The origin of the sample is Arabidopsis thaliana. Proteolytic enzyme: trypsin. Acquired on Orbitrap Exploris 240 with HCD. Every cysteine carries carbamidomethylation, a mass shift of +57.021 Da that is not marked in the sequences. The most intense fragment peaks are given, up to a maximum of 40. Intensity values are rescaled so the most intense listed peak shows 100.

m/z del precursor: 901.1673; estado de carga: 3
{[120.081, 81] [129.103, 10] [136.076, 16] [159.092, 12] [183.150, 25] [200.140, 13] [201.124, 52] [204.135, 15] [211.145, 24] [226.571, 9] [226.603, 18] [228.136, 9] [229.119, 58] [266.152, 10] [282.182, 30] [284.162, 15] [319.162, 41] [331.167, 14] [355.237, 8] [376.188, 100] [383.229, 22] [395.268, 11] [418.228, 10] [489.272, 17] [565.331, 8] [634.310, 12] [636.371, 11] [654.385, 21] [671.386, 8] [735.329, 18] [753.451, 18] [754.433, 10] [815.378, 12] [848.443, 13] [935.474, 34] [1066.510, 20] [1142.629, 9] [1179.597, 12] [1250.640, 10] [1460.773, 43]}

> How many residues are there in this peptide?
It has 26 residues.

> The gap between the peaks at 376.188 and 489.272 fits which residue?
Gap 113.084: leucine or isoleucine (L/I), residue mass 113.084.

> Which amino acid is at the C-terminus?
That is lysine (K).

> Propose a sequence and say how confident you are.
DLFLPSVVSLAVPLALMSLTSEVN[Deamidated]GK
Conf.: 0.99

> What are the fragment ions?
| m/z | ion |
|---|---|
| 120.081 | imm. F |
| 129.103 | y1-H2O |
| 183.150 | int LP-CO |
| 201.124 | a2 |
| 204.135 | y2 |
| 211.145 | int LP |
| 229.119 | b2 |
| 266.152 | int PSV-H2O |
| 282.182 | int PLA |
| 284.162 | int PSV |
| 319.162 | y3 |
| 376.188 | b3 |
| 383.229 | int PSVV |
| 395.268 | int PLAL |
| 418.228 | y4 |
| 489.272 | b4 |
| 634.310 | y6 |
| 848.443 | y8 |
| 935.474 | y9 |
| 1066.510 | y10 |
| 1179.597 | y11 |
| 1250.640 | y12 |
| 1460.773 | y14 |